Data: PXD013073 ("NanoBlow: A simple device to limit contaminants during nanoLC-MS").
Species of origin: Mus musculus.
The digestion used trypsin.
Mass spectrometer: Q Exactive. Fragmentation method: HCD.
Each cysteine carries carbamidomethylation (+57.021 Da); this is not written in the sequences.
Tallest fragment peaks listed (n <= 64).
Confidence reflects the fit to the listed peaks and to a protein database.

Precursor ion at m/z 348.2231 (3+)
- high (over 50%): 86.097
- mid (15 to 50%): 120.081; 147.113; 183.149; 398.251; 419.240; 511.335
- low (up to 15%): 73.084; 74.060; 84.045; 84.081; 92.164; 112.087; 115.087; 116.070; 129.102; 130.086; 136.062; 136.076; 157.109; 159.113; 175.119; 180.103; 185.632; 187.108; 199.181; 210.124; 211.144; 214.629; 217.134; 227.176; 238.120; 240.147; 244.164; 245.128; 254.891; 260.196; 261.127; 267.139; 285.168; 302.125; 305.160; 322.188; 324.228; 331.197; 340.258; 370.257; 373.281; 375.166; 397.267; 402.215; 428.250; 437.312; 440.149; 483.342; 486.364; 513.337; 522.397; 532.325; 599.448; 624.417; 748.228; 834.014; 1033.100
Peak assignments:
mz,ion
175.119,y1
322.188,y2
419.240,y3
210.124,y3(2+)
532.325,y4
285.168,b2
398.251,b3
511.335,b4
624.417,b5
157.109,y1-18
305.160,y2-17
402.215,y3-17
370.257,a3
483.342,a4
183.149,internal-LP-28
199.181,internal-IL-28
211.144,internal-LP
217.134,internal-PF-28
227.176,internal-IL
245.128,internal-PF
324.228,internal-LLP
340.258,internal-ILL
437.312,internal-ILLP
84.045,imm Q-17
86.097,imm L/I
112.087,imm R-17
120.081,imm F
Potential peptides:
- RQILLPFR	99%
PTMs: none
Monoisotopic mass: 1041.6447 Da
Precursor error: +2.6 ppm
Share of listed intensity explained: 69%
Backbone bonds with an ion: 6 of 7
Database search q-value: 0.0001
Precursor neutral mass: 1041.647 Da
Stretches of unproven order: R1-Q2